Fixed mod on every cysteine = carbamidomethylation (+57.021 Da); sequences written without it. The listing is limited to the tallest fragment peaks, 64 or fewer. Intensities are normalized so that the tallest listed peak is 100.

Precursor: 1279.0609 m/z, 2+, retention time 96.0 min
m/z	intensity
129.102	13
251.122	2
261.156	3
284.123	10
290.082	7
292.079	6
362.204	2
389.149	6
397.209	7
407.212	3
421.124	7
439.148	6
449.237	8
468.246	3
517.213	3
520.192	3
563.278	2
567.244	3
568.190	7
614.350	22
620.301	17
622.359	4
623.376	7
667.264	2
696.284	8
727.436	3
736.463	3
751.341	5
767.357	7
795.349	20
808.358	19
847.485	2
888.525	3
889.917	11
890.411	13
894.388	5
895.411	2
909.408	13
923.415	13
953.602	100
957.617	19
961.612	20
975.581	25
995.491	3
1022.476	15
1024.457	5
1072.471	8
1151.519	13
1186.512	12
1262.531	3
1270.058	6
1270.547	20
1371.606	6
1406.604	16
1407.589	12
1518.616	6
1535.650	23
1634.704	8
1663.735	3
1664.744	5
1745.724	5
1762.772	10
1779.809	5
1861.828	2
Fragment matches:
mz,ion
261.156,y2
362.204,y3
449.237,y4
563.278,y5
620.301,y6
751.341,y7
808.358,y8
909.408,y9
1072.471,y10
1186.512,y11
1406.604,y13
1535.650,y14
1634.704,y15
1762.772,y16
1861.828,y17
407.212,b3
567.244,b4
696.284,b5
795.349,b6
923.415,b7
1022.476,b8
1151.519,b9
1371.606,b11
129.102,y1-H2O
1518.616,y14-NH3
1745.724,y16-NH3
767.357,a6
895.411,a7
1270.058,precursor-H2O(2+)
1270.547,precursor-NH3(2+)
290.082,internal CE
292.079,internal MC
389.149,internal CEV
421.124,internal MCE
439.148,internal FMC
520.192,internal MCEV
568.190,internal FMCE
Proposed peptide: KFMCEVQVEGYNYTGMGNSTNK 99%
Mods: only the fixed ones
Monoisotopic mass: 2556.1083 Da
Error: -0.4 ppm
Backbone bonds with an ion: 17 of 21
Protein match: ATP-dependent RNA helicase A (DHX9, Q08211)
Location: 33-54
Observed mass: 2556.107 Da
Order not shown by the fragments: K1-M3, G10-Y11, N21-K22

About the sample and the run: The analysed material came from Homo sapiens. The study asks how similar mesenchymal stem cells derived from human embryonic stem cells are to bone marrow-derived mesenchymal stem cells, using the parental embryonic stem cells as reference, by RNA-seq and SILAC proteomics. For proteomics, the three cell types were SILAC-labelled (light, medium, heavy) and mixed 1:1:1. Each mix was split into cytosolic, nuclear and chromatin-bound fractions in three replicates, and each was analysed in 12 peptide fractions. The sample: material: cultured cells; method: SILAC triplex (light, medium, heavy), Q Exactive HCD DDA; mixed cell types: embryonic stem cells, embryonic stem cell-derived MSC, bone marrow-derived MSC; extract: chromatin-bound protein fraction; fraction: 6. Spectra were acquired by HCD fragmentation.